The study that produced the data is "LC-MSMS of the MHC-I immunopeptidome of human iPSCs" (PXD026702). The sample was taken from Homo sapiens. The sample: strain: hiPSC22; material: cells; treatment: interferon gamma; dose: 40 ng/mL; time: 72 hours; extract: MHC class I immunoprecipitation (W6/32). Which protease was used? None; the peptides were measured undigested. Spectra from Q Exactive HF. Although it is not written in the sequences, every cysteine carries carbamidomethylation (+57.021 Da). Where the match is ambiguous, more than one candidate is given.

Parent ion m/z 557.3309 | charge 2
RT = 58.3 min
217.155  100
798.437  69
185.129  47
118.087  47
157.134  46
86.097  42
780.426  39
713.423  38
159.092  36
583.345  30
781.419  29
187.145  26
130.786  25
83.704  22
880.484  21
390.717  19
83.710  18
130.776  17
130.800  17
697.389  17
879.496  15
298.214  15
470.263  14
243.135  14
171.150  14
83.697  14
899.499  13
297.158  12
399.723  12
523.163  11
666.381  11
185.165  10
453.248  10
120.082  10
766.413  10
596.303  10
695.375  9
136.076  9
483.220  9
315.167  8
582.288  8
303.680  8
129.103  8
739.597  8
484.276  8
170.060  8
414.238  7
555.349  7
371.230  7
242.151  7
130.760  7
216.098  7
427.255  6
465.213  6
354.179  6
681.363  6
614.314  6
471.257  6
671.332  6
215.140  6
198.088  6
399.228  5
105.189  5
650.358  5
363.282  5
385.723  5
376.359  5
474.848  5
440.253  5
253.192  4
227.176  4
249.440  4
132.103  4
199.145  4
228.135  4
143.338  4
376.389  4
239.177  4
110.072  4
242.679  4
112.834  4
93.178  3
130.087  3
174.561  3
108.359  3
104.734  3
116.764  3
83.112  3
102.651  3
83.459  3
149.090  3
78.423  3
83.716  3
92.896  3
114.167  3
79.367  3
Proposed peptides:
#1 ALLEGVNTVVV - almost certain
Monoisotopic mass: 1112.6441 Da
Precursor error: +2.8 ppm
Explained intensity: 50%
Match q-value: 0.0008
Protein match: Developmental pluripotency-associated protein 4 (DPPA4, Q7L190)
Position in protein: 184-194
Organism: Homo sapiens
Precursor neutral mass: 1112.647 Da
Peaks accounted for: imm L/I (86.097), y(1) (118.087), a(2) (157.134), b(2) (185.129), int NT-H2O (198.088), y(2)-H2O (199.145), int LE-CO (215.140), int NT (216.098), y(2) (217.155), int LL (227.176), int LE (243.135), int VNT-H2O (297.158), b(3) (298.214), int VNT (315.167), int VNTV (414.238), b(4) (427.255), b(5) (484.276), a(6) (555.349), b(6) (583.345), b(7) (697.389), b(8)-H2O (780.426), b(8)-NH3 (781.419), b(8) (798.437), b(9)-H2O (879.496), b(9)-NH3 (880.484)